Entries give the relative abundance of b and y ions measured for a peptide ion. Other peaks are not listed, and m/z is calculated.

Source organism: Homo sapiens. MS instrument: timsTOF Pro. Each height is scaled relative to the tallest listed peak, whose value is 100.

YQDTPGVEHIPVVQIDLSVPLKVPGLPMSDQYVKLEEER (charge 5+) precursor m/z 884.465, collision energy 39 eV
(292.129, 100) b2
(407.156, 71) b3
(433.204, 23) y3
(508.204, 71) b4
(570.770, 70) b10^2
(597.312, 100) y9^2
(761.346, 52) b7
(782.394, 49) b14^2
(803.426, 52) y6
(812.388, 72) y13^2
(896.449, 54) b16^2
(902.494, 42) y7
(945.967, 71) y16^2
(995.501, 38) y17^2
(996.507, 6) b18^2
(1027.448, 37) b9
(1164.617, 19) y20^2
(1336.653, 20) b12

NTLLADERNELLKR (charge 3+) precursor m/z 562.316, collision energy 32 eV
(416.298, 34) y3
(529.309, 77) y8^2
(529.382, 31) y4
(622.341, 60) y10^2
(658.425, 37) y5
(678.883, 100) y11^2
(735.425, 100) y12^2
(772.468, 31) y6
(785.949, 47) y13^2
(1243.675, 11) y10

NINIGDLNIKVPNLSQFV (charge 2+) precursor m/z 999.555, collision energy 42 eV
(265.155, 75) y2
(342.177, 100) b3
(393.213, 58) y3
(455.261, 74) b4
(480.245, 71) y4
(512.283, 62) b5
(627.310, 61) b6
(740.394, 62) b7
(804.425, 45) y7
(854.437, 82) b8
(903.493, 61) y8
(967.521, 45) b9
(1031.588, 37) y9
(1095.616, 60) b10
(1194.684, 40) b11
(1258.715, 9) y11
(1291.737, 47) b12
(1543.848, 60) y14

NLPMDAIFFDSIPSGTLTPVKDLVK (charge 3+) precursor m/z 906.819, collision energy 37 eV
(325.187, 55) b3
(456.228, 51) b4
(474.292, 88) y4
(506.824, 45) y9^2
(602.387, 6) y5
(629.374, 97) y12^2
(677.901, 100) y13^2
(734.443, 57) y14^2
(755.376, 85) b7
(777.959, 52) y15^2
(899.556, 37) y8
(909.006, 69) y17^2
(982.541, 58) y18^2
(1012.640, 24) y9
(1132.115, 27) y21^2
(1246.161, 53) y23^2
(1354.794, 21) y13